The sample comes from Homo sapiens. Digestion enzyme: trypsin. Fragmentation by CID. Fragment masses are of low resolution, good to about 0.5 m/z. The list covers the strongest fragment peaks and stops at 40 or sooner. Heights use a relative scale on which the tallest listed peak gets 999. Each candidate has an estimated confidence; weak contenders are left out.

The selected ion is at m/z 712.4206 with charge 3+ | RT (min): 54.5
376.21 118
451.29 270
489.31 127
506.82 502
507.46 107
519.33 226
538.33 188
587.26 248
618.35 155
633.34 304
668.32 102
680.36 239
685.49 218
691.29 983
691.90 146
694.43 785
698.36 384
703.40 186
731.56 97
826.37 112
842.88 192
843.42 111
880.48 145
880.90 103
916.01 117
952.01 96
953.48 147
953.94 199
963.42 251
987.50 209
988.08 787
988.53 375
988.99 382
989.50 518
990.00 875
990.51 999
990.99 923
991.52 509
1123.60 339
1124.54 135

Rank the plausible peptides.
[+304.2071]-AIELYNDK[+304.2071]EK[+304.2071] (prob. 99%)

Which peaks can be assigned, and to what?
451.29 is y1, 880.48 is y9^2, 376.21 is b1, 489.31 is b2, 618.35 is b3, 731.56 is b4, 1123.60 is b7, 842.88 is b9^2, 506.82 is y7^3 or y3^2, 703.40 is y6^2 or a4, 1124.54 is b7+i

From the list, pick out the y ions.
y1 and y9.

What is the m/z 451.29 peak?
m/z 451.29 is y1: the last residue (K), charge 1+.